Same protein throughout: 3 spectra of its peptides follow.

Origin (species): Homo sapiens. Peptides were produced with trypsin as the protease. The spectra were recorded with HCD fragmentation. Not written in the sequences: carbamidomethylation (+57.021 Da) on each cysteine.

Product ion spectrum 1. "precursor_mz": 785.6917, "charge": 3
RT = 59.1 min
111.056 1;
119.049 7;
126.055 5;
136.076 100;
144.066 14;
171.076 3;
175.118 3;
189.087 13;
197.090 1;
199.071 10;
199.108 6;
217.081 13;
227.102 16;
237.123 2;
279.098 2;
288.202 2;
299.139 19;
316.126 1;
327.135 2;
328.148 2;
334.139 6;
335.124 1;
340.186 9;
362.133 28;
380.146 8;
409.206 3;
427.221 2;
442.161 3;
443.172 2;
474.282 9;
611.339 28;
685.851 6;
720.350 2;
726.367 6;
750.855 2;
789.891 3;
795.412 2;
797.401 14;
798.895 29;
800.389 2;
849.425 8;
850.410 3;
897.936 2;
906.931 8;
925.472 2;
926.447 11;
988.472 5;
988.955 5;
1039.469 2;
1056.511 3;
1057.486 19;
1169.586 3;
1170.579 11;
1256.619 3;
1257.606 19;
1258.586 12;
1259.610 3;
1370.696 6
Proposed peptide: DTYYDTPELSLMQ[+0.9840]ADHWLR - 99%
Peaks accounted for: Imm-Y 136.076, y1 175.118, a2 189.087, b2-H2O 199.071, internal TP 199.108, b2 217.081, internal PE 227.102, internal YD 279.098, y2 288.202, internal YY-CO 299.139, internal YY 327.135, internal TPE 328.148, internal PEL 340.186, b3-H2O 362.133, b3 380.146, internal PELS 427.221, internal YYD 442.161, y3 474.282, y4 611.339, y11^2+ 685.851, y5 726.367, y13-H2O^2+ 789.891, y6 797.401, y13^2+ 798.895, y14^2+ 849.425, y15-H2O^2+ 897.936, y15^2+ 906.931, y7 926.447, y16^2+ 988.472, y8-H2O 1039.469, y8 1057.486, y9 1170.579, y10 1257.606, y11 1370.696

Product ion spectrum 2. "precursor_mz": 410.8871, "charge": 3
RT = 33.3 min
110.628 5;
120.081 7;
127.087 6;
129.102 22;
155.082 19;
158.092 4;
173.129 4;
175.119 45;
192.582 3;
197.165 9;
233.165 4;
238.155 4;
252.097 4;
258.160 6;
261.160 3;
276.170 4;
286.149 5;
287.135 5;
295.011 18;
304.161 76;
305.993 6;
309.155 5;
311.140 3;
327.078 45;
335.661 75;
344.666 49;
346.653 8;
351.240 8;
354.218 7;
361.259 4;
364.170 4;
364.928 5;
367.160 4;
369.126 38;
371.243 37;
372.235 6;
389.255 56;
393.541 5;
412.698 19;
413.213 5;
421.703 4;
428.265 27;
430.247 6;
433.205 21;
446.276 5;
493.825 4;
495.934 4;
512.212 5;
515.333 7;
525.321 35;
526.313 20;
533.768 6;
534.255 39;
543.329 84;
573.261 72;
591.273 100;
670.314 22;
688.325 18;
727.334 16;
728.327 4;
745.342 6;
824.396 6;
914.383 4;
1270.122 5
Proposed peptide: KFLPGPGTEER - 99%
Peaks accounted for: Imm-F 120.081, internal PG-CO 127.087, internal PG 155.082, y1-NH3 158.092, y1 175.119, internal FL-CO 233.165, b2-H2O 258.160, internal FL 261.160, b2 276.170, y2-H2O 286.149, y2-NH3 287.135, y2 304.161, internal PGPG 309.155, y6-H2O^2+ 335.661, y6^2+ 344.666, a3 361.259, y7-H2O^2+ 364.170, b3-H2O 371.243, b3 389.255, y8-H2O^2+ 412.698, y8^2+ 421.703, y3 433.205, a5 515.333, b5-H2O 525.321, y4 534.255, b5 543.329, y5-H2O 573.261, y5 591.273, y6-H2O 670.314, y6 688.325, y7-H2O 727.334, y7-NH3 728.327, y7 745.342, y8-H2O 824.396

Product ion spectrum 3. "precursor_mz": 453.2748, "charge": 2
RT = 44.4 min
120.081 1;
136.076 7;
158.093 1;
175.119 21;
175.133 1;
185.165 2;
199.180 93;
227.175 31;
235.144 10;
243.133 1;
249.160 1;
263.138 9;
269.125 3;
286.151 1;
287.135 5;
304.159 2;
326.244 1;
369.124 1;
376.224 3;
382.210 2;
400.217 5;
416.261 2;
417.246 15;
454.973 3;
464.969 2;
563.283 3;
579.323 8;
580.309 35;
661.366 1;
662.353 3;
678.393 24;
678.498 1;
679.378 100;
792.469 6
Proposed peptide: LIVYLQ[+0.9840]R - 99%
Peaks accounted for: Imm-Y 136.076, y1-NH3 158.093, y1 175.119, a2 199.180, b2 227.175, internal VY-CO 235.144, internal LQ[+0.9840] 243.133, internal VY 263.138, y2-H2O 286.151, y2-NH3 287.135, y2 304.159, b3 326.244, internal IVY 376.224, y3-NH3 400.217, y3 417.246, y4-NH3 563.283, y4 580.309, y5-NH3 662.353, y5 679.378, y6 792.469

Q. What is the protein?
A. Thiamine-triphosphatase (THTPA, Q9BU02).

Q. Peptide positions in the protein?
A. KFLPGPGTEER (11-21), DTYYDTPELSLMQADHWLR (37-55), LIVYLQR (194-200).

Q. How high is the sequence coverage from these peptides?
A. 16% of the protein: 37 of 230 residues.